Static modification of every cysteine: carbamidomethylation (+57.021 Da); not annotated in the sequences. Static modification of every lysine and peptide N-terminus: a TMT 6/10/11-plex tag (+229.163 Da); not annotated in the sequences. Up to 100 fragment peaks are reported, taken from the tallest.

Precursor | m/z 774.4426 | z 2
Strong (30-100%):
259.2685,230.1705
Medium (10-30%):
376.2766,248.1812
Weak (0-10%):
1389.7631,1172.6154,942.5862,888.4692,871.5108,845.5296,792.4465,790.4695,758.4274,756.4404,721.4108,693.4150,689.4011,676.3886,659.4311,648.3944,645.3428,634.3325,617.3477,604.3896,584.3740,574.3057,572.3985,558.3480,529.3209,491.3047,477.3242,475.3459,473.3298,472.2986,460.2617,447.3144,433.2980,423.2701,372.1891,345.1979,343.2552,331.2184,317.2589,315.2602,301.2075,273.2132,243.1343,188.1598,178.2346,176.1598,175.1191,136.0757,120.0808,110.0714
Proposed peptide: TEGGAIWLDK [0.90]
Mods: only the fixed ones
Precursor mass error: -3.5 ppm
Explained intensity: 25%
Bonds covered: 8 of 9
Source protein: Tyrosine--tRNA ligase 1 (tyrS1, P22326)
Location: 236-245
Taxon: Bacillus subtilis
Precursor neutral mass: 1546.871 Da
Assigned peaks:
230.1705 → tag ion
331.2184 → b1
376.2766 → y1
460.2617 → b2
491.3047 → y2
574.3057 → b4
604.3896 → y3
617.3477 → a5
645.3428 → b5
758.4274 → b6
790.4695 → y4
1172.6154 → b9

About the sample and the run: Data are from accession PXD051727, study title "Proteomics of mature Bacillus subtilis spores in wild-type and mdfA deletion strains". This sample is of Bacillus subtilis PY79 origin. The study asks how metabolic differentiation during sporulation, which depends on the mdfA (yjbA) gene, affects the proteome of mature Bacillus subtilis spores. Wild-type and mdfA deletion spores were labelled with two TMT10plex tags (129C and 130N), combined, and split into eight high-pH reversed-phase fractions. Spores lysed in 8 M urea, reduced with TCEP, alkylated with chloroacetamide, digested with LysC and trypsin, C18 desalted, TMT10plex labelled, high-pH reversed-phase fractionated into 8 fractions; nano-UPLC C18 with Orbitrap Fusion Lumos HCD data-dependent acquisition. The enzyme used for digestion was trypsin.